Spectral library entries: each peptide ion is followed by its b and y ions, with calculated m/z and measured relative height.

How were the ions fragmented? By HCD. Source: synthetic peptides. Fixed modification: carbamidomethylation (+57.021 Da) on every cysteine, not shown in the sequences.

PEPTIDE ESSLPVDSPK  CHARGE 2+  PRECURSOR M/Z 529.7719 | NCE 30
Masse 147.11, Int. 383 <y1>
Masse 217.08, Int. 449 <b2>
Masse 244.17, Int. 516 <y2>
Masse 304.11, Int. 556 <b3>
Masse 321.68, Int. 2488 <y6^2+>
Masse 331.20, Int. 646 <y3>
Masse 378.22, Int. 107 <y7^2+>
Masse 446.22, Int. 617 <y4>
Masse 514.25, Int. 98 <b5>
Masse 545.29, Int. 582 <y5>
Masse 642.35, Int. 10000 <y6>
Masse 755.43, Int. 475 <y7>
Masse 842.46, Int. 1137 <y8>
Masse 929.49, Int. 276 <y9>

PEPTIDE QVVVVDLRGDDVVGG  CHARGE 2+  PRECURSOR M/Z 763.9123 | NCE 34
Masse 133.06, Int. 1669 <y2>
Masse 228.13, Int. 10000 <b2>
Masse 232.13, Int. 1987 <y3>
Masse 327.20, Int. 5649 <b3>
Masse 426.27, Int. 1302 <b4>
Masse 525.34, Int. 138 <b5>
Masse 598.82, Int. 469 <b11^2+>
Masse 774.37, Int. 739 <y8>
Masse 887.46, Int. 7974 <y9>
Masse 909.55, Int. 145 <b8>
Masse 1002.49, Int. 3958 <y10>
Masse 1081.60, Int. 288 <b10>
Masse 1101.55, Int. 5371 <y11>
Masse 1196.63, Int. 2372 <b11>
Masse 1200.62, Int. 6348 <y12>
Masse 1295.70, Int. 1201 <b12>
Masse 1299.69, Int. 8291 <y13>
Masse 1394.76, Int. 114 <b13>
Masse 1398.76, Int. 454 <y14>

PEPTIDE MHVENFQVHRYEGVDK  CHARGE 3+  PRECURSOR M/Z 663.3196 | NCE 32
Masse 147.11, Int. 2307 <y1>
Masse 262.14, Int. 2124 <y2>
Masse 269.11, Int. 10000 <b2>
Masse 361.21, Int. 208 <y3>
Masse 368.18, Int. 2377 <b3>
Masse 418.23, Int. 1176 <y4>
Masse 497.22, Int. 321 <b4>
Masse 502.25, Int. 191 <y8^2+>
Masse 547.27, Int. 255 <y5>
Masse 611.26, Int. 341 <b5>
Masse 615.81, Int. 378 <y10^2+>
Masse 639.81, Int. 228 <b10^2+>
Masse 689.35, Int. 550 <y11^2+>
Masse 710.34, Int. 467 <y6>
Masse 721.34, Int. 489 <b11^2+>
Masse 746.37, Int. 1137 <y12^2+>
Masse 758.33, Int. 164 <b6>
Masse 785.86, Int. 286 <b12^2+>
Masse 810.89, Int. 3938 <y13^2+>
Masse 814.38, Int. 340 <b13^2+>
Masse 860.43, Int. 7622 <y14^2+>
Masse 863.91, Int. 263 <b14^2+>
Masse 866.44, Int. 768 <y7>
Masse 886.39, Int. 365 <b7>
Masse 921.42, Int. 735 <b15^2+>
Masse 928.96, Int. 1157 <y15^2+>
Masse 1003.50, Int. 1174 <y8>
Masse 1102.56, Int. 630 <y9>
Masse 1230.62, Int. 334 <y10>
Masse 1377.69, Int. 169 <y11>

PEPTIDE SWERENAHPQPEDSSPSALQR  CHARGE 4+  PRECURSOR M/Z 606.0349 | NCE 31
Masse 175.12, Int. 712 <y1>
Masse 208.63, Int. 61 <y3^2+>
Masse 244.15, Int. 72 <y4^2+>
Masse 274.12, Int. 224 <b2>
Masse 303.18, Int. 920 <y2>
Masse 336.20, Int. 10000 <y6^2+>
Masse 379.71, Int. 352 <y7^2+>
Masse 412.52, Int. 230 <b10^3+>
Masse 416.26, Int. 1884 <y3>
Masse 487.30, Int. 3149 <y4>
Masse 505.73, Int. 746 <b8^2+>
Masse 526.23, Int. 93 <b13^3+>
Masse 554.25, Int. 69 <b9^2+>
Masse 555.24, Int. 179 <b14^3+>
Masse 559.26, Int. 68 <b4>
Masse 574.33, Int. 6543 <y5>
Masse 618.28, Int. 5205 <b10^2+>
Masse 666.81, Int. 88 <b11^2+>
Masse 671.38, Int. 8608 <y6>
Masse 688.30, Int. 89 <b5>
Masse 731.33, Int. 1731 <b12^2+>
Masse 758.42, Int. 472 <y7>
Masse 788.84, Int. 3809 <b13^2+>
Masse 802.35, Int. 81 <b6>
Masse 832.36, Int. 2957 <b14^2+>
Masse 873.38, Int. 702 <b7>
Masse 875.87, Int. 3022 <b15^2+>
Masse 1010.44, Int. 3745 <b8>
Masse 1235.56, Int. 1099 <b10>

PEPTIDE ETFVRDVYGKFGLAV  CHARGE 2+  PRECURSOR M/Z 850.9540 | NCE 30
Masse 189.12, Int. 1931 <y2>
Masse 231.10, Int. 815 <b2>
Masse 506.30, Int. 1448 <y5>
Masse 633.34, Int. 1522 <b5>
Masse 634.39, Int. 729 <y6>
Masse 671.84, Int. 4607 <b11^2+>
Masse 691.41, Int. 1798 <y7>
Masse 700.35, Int. 6743 <b12^2+>
Masse 748.36, Int. 2456 <b6>
Masse 756.90, Int. 3228 <b13^2+>
Masse 786.43, Int. 1328 <y14^2+>
Masse 792.41, Int. 3621 <b14^2+>
Masse 847.43, Int. 6230 <b7>
Masse 854.48, Int. 975 <y8>
Masse 1010.49, Int. 10000 <b8>
Masse 1067.52, Int. 5161 <b9>
Masse 1195.61, Int. 7036 <b10>
Masse 1342.68, Int. 1403 <b11>
Masse 1399.70, Int. 817 <b12>

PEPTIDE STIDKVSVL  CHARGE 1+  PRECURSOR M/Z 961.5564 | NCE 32
Masse 189.09, Int. 1736 <b2>
Masse 302.17, Int. 370 <b3>
Masse 417.20, Int. 4050 <b4>
Masse 545.29, Int. 2087 <b5>
Masse 545.37, Int. 945 <y5>
Masse 644.36, Int. 10000 <b6>
Masse 660.39, Int. 784 <y6>
Masse 731.39, Int. 4092 <b7>
Masse 830.46, Int. 2178 <b8>

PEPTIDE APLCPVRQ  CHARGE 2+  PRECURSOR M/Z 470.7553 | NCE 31
Masse 147.08, Int. 235 <y1>
Masse 169.10, Int. 3157 <b2>
Masse 250.15, Int. 117 <y4^2+>
Masse 282.18, Int. 1141 <b3>
Masse 303.18, Int. 525 <y2>
Masse 330.17, Int. 791 <y5^2+>
Masse 386.71, Int. 111 <y6^2+>
Masse 397.72, Int. 150 <b7^2+>
Masse 402.25, Int. 223 <y3>
Masse 435.24, Int. 5664 <y7^2+>
Masse 442.21, Int. 813 <b4>
Masse 499.30, Int. 10000 <y4>
Masse 638.33, Int. 73 <b6>
Masse 659.33, Int. 9165 <y5>
Masse 772.41, Int. 6592 <y6>
Masse 794.43, Int. 135 <b7>
Masse 869.47, Int. 911 <y7>

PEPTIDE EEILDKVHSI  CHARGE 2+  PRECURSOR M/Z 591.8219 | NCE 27
Masse 110.07, Int. 855 <imm. H>
Masse 132.10, Int. 298 <y1>
Masse 219.13, Int. 3643 <y2>
Masse 259.09, Int. 10000 <b2>
Masse 349.70, Int. 190 <y6^2+>
Masse 356.19, Int. 3650 <y3>
Masse 372.18, Int. 3757 <b3>
Masse 406.24, Int. 1638 <y7^2+>
Masse 455.26, Int. 1092 <y4>
Masse 462.78, Int. 5049 <y8^2+>
Masse 482.76, Int. 2520 <b8^2+>
Masse 485.26, Int. 464 <b4>
Masse 526.27, Int. 4500 <b9^2+>
Masse 527.30, Int. 1235 <y9^2+>
Masse 600.29, Int. 387 <b5>
Masse 698.38, Int. 7285 <y6>
Masse 728.38, Int. 153 <b6>
Masse 811.47, Int. 8979 <y7>
Masse 827.45, Int. 1187 <b7>
Masse 924.55, Int. 4067 <y8>
Masse 964.51, Int. 1484 <b8>
Masse 1051.54, Int. 186 <b9>
Masse 1053.59, Int. 175 <y9>